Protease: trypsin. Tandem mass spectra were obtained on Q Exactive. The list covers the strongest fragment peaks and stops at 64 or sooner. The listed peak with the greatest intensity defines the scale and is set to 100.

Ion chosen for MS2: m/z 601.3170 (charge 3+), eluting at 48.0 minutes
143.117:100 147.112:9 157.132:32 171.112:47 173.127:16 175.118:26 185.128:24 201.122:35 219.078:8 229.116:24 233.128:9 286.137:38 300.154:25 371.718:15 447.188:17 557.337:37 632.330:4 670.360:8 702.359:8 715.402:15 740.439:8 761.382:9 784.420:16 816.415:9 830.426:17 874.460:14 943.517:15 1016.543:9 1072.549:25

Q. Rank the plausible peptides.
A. AVDLAM[Oxidation]IELDGTPNKAK, 0.99

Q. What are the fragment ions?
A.
143.117 → a(2)
171.112 → b(2)
286.137 → b(3)
557.337 → y(5)
201.122 → y(2)-NH3
157.132 → int(LA-CO)
300.154 → int(DLA)
1072.549 → y(10)
229.116 → int(DL)
185.128 → int(LA)
447.188 → int(DLAM[Oxidation])
830.426 → y(8)
784.420 → y(15)-CH4SO(2+)
943.517 → y(9)
715.402 → y(7)
816.415 → y(15)(2+)
147.112 → y(1)
670.360 → y(13)-CH4SO(2+)
219.078 → int(AM[Oxidation])
702.359 → y(13)(2+)

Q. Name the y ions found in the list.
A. y1, y5, y7, y8, y9, y10, y13 and y15.

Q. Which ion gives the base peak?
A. m/z 143.117 is labelled a(2), which refers to the first 2 residues (AV), charge 1+, minus CO.

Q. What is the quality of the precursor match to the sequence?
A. The m/z should be 601.3170 in theory, so the error is 0.0 ppm.

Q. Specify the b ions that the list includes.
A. b2 and b3.